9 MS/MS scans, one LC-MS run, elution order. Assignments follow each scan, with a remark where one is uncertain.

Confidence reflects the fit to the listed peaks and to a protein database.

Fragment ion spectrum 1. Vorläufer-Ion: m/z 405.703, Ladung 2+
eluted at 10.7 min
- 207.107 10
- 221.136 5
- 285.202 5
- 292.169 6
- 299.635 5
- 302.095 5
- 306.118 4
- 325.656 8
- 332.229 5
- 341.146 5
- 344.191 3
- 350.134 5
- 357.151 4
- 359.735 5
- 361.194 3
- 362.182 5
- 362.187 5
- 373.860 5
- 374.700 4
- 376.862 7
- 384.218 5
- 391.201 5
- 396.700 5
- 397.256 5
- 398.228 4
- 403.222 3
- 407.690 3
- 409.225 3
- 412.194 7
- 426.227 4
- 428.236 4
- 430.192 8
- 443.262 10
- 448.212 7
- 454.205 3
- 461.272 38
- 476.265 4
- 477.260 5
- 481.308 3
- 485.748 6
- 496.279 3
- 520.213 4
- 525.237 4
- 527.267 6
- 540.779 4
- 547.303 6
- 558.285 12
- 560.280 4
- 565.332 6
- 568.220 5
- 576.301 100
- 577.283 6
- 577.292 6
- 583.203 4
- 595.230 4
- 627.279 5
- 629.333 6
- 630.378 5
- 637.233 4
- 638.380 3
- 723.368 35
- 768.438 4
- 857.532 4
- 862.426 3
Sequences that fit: {"SFDEGKK": "95%"}
Interpreted peaks:
332.229 → y3
461.272 → y4
576.301 → y5
723.368 → y6
362.187 → y6^2
350.134 → b3
443.262 → y4-H2O
558.285 → y5-H2O
396.700 → p-H2O^2
430.192 → int DEGK

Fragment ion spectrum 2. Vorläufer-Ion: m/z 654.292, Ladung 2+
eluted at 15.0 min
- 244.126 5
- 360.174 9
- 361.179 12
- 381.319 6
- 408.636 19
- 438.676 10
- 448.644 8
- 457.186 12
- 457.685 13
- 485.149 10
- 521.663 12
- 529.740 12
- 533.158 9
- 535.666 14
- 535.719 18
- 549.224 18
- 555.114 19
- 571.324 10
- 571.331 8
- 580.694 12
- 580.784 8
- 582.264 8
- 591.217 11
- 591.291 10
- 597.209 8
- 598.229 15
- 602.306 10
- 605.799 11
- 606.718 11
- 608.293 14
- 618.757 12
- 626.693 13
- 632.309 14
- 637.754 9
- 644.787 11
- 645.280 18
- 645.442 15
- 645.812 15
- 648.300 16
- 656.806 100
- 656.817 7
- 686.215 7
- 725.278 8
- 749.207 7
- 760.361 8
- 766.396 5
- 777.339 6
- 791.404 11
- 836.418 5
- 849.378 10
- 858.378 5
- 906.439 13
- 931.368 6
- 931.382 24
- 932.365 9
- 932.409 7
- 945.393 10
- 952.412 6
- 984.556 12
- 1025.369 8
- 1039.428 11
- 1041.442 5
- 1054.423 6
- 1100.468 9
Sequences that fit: {"GYRPQNC(cam)C(cam)PR": "60%"}
Interpreted peaks:
931.382 → y7
602.306 → b5
457.685 → y7-NH3^2
858.378 → b7-H2O
645.280 → p-H2O^2

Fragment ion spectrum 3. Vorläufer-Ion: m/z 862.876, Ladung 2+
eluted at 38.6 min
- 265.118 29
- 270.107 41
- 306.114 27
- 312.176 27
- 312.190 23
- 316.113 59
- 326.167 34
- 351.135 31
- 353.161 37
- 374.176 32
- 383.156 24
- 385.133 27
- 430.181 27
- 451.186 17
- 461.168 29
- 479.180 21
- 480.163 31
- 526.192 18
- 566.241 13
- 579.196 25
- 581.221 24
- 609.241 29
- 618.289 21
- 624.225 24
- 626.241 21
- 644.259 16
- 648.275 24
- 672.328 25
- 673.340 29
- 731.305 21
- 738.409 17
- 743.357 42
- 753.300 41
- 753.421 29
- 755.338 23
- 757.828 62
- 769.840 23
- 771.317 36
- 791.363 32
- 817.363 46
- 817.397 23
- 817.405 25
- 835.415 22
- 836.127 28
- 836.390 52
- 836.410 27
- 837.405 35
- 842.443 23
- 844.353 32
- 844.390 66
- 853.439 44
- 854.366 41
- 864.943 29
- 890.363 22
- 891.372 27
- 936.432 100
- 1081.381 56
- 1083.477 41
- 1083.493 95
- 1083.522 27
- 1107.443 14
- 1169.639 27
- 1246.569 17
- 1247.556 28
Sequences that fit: {"EGEYYFTYTQMHR": "99%"}
Interpreted peaks:
312.176 → y2
672.328 → y5
936.432 → y7
1083.493 → y8
1246.569 → y9
769.840 → y11^2
316.113 → b3
479.180 → b4
890.363 → b7
817.363 → y6-H2O
461.168 → b4-H2O
624.225 → b5-H2O
451.186 → a4
854.366 → p-NH3^2

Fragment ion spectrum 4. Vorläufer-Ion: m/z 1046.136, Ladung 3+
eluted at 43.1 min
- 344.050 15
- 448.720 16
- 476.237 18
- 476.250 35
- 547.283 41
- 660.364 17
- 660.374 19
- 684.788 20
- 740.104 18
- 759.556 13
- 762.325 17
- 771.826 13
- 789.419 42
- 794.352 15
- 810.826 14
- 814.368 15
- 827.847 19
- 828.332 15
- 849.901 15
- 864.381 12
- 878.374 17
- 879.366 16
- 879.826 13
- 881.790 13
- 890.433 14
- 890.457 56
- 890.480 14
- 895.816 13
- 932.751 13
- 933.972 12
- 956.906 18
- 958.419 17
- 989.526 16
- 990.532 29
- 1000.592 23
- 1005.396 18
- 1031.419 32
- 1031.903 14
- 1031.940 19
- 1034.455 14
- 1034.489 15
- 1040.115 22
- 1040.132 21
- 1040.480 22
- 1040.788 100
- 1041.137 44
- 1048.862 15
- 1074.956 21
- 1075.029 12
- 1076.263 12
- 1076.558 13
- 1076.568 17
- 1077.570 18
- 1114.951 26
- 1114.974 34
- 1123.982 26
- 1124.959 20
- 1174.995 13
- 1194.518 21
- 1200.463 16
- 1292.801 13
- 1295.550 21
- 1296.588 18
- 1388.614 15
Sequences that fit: {"TC(cam)ADNAPDHC(cam)IIATNTSSMSVTEIANASGK": "90%"}
Interpreted peaks:
476.250 → y5
547.283 → y6
660.364 → y7
789.419 → y8
890.457 → y9
989.526 → y10
1076.558 → y11
684.788 → b12^2
827.847 → b15^2
878.374 → b16^2
1123.982 → b21^2
1295.550 → b24^2
762.325 → b14-NH3^2
956.906 → b18-NH3^2
1114.974 → b21-H2O^2
1040.132 → p-H2O^3
1040.480 → p-NH3^3
1077.570 → y11 M+1

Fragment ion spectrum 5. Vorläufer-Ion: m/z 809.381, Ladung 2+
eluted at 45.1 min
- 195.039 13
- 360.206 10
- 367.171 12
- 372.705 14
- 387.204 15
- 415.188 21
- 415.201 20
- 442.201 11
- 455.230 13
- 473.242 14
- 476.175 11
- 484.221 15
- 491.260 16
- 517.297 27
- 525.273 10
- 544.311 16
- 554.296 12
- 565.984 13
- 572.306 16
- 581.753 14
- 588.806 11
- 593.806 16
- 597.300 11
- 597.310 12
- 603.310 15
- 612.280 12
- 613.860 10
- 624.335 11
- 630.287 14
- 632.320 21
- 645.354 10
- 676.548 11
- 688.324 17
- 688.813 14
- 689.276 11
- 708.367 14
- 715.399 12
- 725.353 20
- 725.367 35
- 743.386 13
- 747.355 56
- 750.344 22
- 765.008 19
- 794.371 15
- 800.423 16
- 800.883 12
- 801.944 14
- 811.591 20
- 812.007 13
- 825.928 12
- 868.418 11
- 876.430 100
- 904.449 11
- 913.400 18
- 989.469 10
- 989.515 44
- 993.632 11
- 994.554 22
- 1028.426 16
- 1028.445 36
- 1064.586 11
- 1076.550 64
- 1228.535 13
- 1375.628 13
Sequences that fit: {"EIFTVDYSMDAAQK": "90%"}
Interpreted peaks:
750.344 → y7
913.400 → y8
1028.426 → y9
1228.535 → y11
1375.628 → y12
688.324 → y12^2
868.418 → b7
473.242 → b4-H2O
572.306 → b5-H2O

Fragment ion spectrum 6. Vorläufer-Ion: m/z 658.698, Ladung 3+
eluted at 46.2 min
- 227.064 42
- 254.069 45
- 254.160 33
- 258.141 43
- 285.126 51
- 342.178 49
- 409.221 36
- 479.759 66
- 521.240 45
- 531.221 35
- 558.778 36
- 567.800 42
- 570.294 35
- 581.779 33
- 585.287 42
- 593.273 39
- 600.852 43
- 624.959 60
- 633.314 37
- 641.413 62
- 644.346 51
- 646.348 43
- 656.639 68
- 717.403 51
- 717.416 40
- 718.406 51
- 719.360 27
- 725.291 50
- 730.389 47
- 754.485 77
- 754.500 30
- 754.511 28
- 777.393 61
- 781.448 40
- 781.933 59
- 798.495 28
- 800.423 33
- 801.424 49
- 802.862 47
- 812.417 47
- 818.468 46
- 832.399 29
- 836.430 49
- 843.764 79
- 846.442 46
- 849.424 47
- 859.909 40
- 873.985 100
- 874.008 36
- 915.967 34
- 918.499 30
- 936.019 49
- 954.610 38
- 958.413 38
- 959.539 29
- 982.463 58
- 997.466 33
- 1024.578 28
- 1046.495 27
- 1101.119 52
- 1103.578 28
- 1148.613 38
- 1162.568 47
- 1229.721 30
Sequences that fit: {"NINAQGFSTSTVLGIARPK": "99%"}
Interpreted peaks:
641.413 → y6
754.500 → y7
954.610 → y9
1229.721 → y12
717.403 → y14^2
781.448 → y15^2
873.985 → y17^2
342.178 → b3
832.399 → b8

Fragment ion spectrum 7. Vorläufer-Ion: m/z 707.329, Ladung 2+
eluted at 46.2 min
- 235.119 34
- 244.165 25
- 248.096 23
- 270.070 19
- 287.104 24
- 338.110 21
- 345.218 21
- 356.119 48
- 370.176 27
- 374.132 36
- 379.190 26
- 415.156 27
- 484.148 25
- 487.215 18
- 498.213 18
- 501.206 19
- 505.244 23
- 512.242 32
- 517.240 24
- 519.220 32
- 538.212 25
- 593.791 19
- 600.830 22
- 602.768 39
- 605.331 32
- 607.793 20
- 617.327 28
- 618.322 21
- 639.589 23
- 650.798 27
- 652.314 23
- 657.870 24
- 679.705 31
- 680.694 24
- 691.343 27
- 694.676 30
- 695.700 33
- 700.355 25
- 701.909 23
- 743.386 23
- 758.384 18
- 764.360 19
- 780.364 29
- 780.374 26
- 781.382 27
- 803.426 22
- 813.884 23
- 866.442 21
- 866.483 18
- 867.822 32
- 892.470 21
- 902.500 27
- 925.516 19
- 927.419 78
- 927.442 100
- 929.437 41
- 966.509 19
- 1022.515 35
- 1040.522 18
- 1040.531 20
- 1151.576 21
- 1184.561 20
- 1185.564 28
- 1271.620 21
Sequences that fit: {"NDGSIFQFC(cam)TPK": "99%"}
Interpreted peaks:
244.165 → y2
345.218 → y3
505.244 → y4
652.314 → y5
780.374 → y6
927.442 → y7
1040.522 → y8
287.104 → b3
374.132 → b4
487.215 → b5
1022.515 → y8-H2O
270.070 → b3-NH3
356.119 → b4-H2O

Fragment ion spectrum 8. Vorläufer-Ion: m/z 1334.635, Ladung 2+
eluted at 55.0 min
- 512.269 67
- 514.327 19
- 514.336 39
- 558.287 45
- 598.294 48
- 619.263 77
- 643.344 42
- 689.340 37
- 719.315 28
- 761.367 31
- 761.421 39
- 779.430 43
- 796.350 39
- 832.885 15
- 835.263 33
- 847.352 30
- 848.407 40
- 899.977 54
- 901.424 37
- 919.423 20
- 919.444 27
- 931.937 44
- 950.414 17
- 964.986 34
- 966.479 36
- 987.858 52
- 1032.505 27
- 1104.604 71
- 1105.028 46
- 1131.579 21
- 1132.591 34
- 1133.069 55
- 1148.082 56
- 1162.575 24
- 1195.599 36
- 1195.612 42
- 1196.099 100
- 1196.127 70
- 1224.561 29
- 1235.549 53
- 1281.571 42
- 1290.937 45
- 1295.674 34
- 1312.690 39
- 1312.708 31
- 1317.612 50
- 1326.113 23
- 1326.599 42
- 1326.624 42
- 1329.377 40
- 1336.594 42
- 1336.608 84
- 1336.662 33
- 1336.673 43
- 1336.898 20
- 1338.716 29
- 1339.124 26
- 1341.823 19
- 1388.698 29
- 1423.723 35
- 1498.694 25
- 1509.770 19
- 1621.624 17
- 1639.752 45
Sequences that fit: {"DVFVHYSAIQVEGDAFASLNENDK": "90%"}
Interpreted peaks:
619.263 → y5
598.294 → b5
761.367 → b6
919.423 → b8
1032.505 → b9
901.424 → b8-H2O
1326.113 → p-NH3^2
1326.624 → p-NH3^2 M+1

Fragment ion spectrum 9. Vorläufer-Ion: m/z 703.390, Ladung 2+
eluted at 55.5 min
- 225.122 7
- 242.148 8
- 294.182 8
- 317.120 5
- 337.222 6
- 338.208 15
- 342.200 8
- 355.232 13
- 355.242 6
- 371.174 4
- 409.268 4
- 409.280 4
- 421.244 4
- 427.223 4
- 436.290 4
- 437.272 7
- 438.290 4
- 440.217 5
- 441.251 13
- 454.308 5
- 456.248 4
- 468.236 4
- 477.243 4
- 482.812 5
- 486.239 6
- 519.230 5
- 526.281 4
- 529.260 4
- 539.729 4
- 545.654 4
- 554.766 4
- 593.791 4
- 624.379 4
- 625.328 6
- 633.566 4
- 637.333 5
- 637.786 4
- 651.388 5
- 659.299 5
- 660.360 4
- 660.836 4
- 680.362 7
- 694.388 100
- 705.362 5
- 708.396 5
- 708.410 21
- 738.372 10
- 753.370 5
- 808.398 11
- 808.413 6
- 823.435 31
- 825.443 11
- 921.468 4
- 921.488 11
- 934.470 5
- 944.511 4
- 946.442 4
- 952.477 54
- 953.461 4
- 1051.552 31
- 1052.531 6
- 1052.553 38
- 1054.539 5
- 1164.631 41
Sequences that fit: {"QIIVEDGPLFFK": "99%"}
Interpreted peaks:
294.182 → y2
441.251 → y3
651.388 → y5
708.410 → y6
823.435 → y7
952.477 → y8
1051.552 → y9
526.281 → y9^2
1164.631 → y10
242.148 → b2
355.232 → b3
454.308 → b4
934.470 → y8-H2O
468.236 → y8-NH3^2
225.122 → b2-NH3
337.222 → b3-H2O
338.208 → b3-NH3
436.290 → b4-H2O
437.272 → b4-NH3
680.362 → b6-H2O
738.372 → b7-NH3
694.388 → p-H2O^2
1052.553 → y9 M+1

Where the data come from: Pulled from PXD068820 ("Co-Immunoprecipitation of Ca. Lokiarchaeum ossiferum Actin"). Sample: Candidatus Lokiarchaeum ossiferum. Recorded for this sample: material: formaldehyde-crosslinked cell lysate; treatment: anti-Lokiactin antibody pull-down; extract: immunoprecipitation, on-bead digest. For digestion, trypsin was used. The measurements were made on timsTOF HT.